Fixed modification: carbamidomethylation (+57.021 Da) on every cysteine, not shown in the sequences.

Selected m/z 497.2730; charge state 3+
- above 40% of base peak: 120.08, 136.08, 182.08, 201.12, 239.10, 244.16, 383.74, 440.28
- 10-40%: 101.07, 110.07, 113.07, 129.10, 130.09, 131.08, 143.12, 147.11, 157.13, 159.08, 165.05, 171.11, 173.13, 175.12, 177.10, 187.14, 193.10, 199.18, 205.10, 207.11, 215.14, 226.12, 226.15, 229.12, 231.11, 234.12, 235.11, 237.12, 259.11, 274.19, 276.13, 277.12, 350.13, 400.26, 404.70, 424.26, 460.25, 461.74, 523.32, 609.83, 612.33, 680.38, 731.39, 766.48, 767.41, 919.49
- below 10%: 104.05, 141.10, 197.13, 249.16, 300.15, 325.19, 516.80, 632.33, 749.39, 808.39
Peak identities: y1+ at 147.11; y4+ at 400.26; y6+ at 612.33; y7+ at 749.39; y9+ at 919.49; y9++ at 460.25; y10++ at 516.80; y12++ at 609.83; b2+ at 159.08; y1-H2O+ at 129.10; y1-NH3+ at 130.09; a2+ at 131.08; a3+ at 244.16; H immonium at 110.07
Candidate: GTLDAIGLHPDGPVK
P(correct): 95%
Also possible: GTLDAIGLHPDGVPK 5%
PTMs: none
Elemental formula: C66H108N18O21
Calculated mass: 1488.7936 Da
Error: +2.4 ppm
Cleavages seen: 8 of 14
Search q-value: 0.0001
Measured neutral mass: 1488.797 Da

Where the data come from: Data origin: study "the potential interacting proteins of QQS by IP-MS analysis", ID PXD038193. Sample from Arabidopsis thaliana. The sample: material: anthers; time: flower stage 12-15; genotype: QQS overexpression (35S:QQS-GFP); extract: anti-GFP immunoprecipitation. Cleaved with trypsin. Instrument: LTQ, HCD.